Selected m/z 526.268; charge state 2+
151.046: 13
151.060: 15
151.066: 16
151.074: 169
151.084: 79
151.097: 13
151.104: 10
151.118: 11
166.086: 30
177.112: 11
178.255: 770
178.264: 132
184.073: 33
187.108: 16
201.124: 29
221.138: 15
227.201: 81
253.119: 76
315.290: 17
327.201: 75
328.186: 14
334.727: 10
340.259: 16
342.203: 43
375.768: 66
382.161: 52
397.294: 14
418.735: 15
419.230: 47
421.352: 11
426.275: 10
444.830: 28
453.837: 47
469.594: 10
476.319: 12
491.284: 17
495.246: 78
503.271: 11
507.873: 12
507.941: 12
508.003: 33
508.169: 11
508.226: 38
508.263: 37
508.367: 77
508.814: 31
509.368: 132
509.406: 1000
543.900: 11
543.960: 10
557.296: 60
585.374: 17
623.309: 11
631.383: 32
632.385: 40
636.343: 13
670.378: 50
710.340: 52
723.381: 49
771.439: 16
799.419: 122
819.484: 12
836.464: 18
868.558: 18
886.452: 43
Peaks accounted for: {"y(1)+": 166.086, "a(2)+": 201.124, "y(2)+": 253.119, "b(3)+": 342.203, "y(3)+": 382.161, "y(4)+": 495.246, "b(5)+": 557.296, "y(5)+": 623.309, "b(6)+": 670.378, "y(6)+": 710.340, "b(7)+": 799.419, "b(8)+": 886.452}
Suggested sequence: DLISQLESF
Confidence: 99%
Modifications: none
Protein: Junctional cadherin 5-associated protein (JCAD, Q9P266)
Measured neutral mass: 1050.521 Da
Residues the ladder does not order: D1-I3

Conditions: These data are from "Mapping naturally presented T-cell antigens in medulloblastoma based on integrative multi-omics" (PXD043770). The analysed material came from Homo sapiens. Experimental condition: material: brain tumor tissue; clinical group: medulloblastoma; extract: HLA class I immunoprecipitation (W6/32). Which protease was used? None; the peptides were measured undigested. The measurements used Orbitrap Fusion Lumos as the mass spectrometer and CID for fragmentation.